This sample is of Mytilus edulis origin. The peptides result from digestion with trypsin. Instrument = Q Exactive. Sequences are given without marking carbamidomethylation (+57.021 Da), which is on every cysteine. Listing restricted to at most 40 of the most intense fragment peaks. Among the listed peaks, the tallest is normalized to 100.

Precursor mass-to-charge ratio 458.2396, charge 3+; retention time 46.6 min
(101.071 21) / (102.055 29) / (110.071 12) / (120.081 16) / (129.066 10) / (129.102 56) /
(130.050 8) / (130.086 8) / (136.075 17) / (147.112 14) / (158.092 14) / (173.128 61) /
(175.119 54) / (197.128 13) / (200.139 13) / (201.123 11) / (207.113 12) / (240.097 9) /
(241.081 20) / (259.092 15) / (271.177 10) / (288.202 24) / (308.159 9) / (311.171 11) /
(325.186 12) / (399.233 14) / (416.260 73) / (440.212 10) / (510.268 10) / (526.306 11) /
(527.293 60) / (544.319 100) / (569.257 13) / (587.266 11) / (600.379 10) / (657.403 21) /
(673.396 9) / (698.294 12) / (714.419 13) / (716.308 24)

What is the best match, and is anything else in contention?
AKEEEELQQLR
Probability correct: 0.99

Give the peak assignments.
y1	175.119
y2	288.202
y3	416.260
y4	544.319
y5	657.403
b2	200.139
b5	587.266
b6	716.308
y1-NH3	158.092
y2-NH3	271.177
y3-NH3	399.233
y4-H2O	526.306
y4-NH3	527.293
b3-H2O	311.171
b4-H2O	440.212
b5-H2O	569.257
b6-H2O	698.294
EE-H2O internal	241.081
EE internal	259.092
Q immonium	101.071
E immonium	102.055

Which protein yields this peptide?
TNNT3 (MEDL_60053, A0A8S3V1C3), residues 46 to 56 (shared; other genes: 1).